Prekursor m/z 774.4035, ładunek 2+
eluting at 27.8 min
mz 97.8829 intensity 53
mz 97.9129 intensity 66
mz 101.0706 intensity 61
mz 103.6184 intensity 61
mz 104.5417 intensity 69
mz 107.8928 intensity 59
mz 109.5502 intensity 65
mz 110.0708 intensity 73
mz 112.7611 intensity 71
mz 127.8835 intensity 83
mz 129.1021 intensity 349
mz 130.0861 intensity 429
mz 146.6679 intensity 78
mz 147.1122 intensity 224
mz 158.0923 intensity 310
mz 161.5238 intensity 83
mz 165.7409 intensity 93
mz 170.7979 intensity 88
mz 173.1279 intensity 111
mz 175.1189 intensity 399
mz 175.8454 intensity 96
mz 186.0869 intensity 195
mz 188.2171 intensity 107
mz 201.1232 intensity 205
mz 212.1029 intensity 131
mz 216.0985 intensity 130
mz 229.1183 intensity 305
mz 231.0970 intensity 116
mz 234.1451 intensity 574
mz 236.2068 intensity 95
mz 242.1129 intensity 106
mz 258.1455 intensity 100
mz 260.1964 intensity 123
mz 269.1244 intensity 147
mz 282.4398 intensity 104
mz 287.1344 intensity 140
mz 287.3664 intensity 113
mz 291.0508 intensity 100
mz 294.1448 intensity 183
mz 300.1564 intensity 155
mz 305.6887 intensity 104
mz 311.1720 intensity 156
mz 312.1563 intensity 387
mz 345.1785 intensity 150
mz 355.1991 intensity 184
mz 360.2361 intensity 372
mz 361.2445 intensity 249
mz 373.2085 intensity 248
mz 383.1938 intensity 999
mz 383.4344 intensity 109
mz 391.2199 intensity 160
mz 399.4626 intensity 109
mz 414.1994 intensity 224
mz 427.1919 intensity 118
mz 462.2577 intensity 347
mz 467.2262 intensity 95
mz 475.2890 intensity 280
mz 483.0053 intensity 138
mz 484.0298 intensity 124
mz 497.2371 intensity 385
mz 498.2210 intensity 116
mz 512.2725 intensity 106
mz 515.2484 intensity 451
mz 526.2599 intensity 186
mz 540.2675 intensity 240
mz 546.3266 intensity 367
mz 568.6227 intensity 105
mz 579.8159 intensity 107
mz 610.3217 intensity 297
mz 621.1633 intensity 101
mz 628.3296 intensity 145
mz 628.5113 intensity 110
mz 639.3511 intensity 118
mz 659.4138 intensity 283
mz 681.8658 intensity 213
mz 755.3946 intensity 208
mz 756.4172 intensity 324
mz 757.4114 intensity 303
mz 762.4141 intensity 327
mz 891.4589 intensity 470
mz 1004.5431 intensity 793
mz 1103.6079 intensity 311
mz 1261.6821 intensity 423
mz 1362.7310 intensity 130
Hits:
1. NATGTVIESSLDKGR, 0.99
Calculated monoisotopic mass: 1546.7951 Da | Explained intensity: 28% | Neutral mass: 1546.792 Da | Order not shown by the fragments: N1-A2, G4-T5, S9-D12, K13-G14
Ions assigned: 1004.5431 [y9+], 891.4589 [y8+], 1261.6821 [y12+], 175.1189 [y1+], 360.2361 [y3+], 762.4141 [y7+], 1103.6079 [y10+], 158.0923 [a2+], 681.8658 [y13++], 186.0869 [b2+], 526.2599 [b6-H2O+], 269.1244 [b3-H2O+], 287.1344 [b3+], 1362.7310 [y13+], 639.3511 [b7-H2O+], 427.1919 [b5-H2O+], 258.1455 [internal GTV]

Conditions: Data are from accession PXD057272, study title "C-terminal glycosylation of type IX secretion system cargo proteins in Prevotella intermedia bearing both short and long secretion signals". The sample was obtained from Prevotella intermedia ATCC 25611 = DSM 20706. Sample details: strain: ATCC 25611; medium: brain-heart infusion and tryptic soy broth with hemin, vitamin K and cysteine; time: 24 h growth. enzyme=trypsin. The experiment used Orbitrap Fusion Lumos as its mass spectrometer.